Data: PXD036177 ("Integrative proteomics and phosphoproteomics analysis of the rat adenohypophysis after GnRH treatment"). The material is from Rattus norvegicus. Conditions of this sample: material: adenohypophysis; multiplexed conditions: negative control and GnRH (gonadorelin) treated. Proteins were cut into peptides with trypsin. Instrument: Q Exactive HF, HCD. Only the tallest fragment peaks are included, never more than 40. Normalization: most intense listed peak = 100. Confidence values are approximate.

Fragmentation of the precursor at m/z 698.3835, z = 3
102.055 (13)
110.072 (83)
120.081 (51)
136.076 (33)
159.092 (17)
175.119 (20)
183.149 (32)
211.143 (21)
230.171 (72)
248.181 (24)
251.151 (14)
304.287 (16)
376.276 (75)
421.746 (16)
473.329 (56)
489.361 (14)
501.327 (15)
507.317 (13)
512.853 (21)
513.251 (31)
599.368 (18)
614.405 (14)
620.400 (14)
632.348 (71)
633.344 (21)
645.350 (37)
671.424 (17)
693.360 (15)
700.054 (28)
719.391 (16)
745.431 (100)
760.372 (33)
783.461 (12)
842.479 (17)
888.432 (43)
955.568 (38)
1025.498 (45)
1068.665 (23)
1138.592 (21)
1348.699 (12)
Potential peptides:
#1 (tmt)-SVSELPILHQDWLNGR, probability 99%
Elemental formula: C91[13C]4H150N25[15N]O27
Theoretical neutral mass: 2092.1268 Da
Precursor error: +0.9 ppm
Cleavages seen: 9 of 15
Stretches of unproven order: S1-E4, W12-G15
Fragment matches: Imm-E at 102.055, Imm-H at 110.072, Imm-W at 159.092, y(1) at 175.119, LP-CO internal at 183.149, LP internal at 211.143, cleaved tag at 230.171, LH internal at 251.151, y(8)++ at 513.251, b(4) at 632.348, y(5) at 645.350, b(5) at 745.431, y(6) at 760.372, b(6) at 842.479, y(7) at 888.432, b(7) at 955.568, y(8) at 1025.498, b(8) at 1068.665, y(9) at 1138.592, y(11) at 1348.699